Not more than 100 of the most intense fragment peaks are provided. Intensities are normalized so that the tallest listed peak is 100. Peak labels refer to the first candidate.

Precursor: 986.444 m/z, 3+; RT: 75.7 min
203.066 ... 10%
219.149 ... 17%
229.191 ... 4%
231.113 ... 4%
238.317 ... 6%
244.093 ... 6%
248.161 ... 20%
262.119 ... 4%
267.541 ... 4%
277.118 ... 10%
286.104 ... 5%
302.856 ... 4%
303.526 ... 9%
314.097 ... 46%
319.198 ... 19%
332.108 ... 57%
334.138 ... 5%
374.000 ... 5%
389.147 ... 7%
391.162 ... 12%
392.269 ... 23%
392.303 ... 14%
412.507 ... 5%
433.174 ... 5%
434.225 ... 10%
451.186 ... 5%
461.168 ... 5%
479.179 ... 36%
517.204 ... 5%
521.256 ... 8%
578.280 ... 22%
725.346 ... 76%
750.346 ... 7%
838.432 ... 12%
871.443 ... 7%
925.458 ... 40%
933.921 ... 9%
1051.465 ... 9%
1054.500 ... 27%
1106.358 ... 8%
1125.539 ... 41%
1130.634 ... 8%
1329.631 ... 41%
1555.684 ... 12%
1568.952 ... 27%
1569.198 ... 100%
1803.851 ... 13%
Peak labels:
| m/z | ion |
|---|---|
| 203.07 | b2 |
| 244.09 | internal NE |
| 248.16 | y2 |
| 262.12 | internal FN |
| 277.12 | internal EF |
| 314.10 | b3-18 |
| 319.20 | y3 |
| 332.11 | b3 |
| 391.16 | internal FNE |
| 434.23 | y4 |
| 461.17 | b4-18 |
| 479.18 | b4 |
| 517.20 | internal NEWS |
| 521.26 | y5 |
| 578.28 | y6 |
| 725.35 | y7 |
| 838.43 | y8 |
| 925.46 | y9 |
| 1051.47 | y20-17^2 |
| 1054.50 | y10 |
| 1125.54 | y11 |
| 1329.63 | y13 |
| 1803.85 | y18 |
Plausible peptides:
- DSEFVFNEWSSGDKGFAESIFGSDATK, probability 0.99
Chemical formula: C132H185N31O47
Share of listed intensity explained: 64%
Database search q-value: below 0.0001
Neutral mass: 2956.310 Da

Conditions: The biological source of the sample is Schistosoma mansoni. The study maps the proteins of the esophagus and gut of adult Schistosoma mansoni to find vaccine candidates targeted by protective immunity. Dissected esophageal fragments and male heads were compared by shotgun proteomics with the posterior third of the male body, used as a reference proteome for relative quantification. Recorded for this sample: material: esophageal fragment; time: adult, 45 days after mouse infection. Cleavage enzyme: trypsin.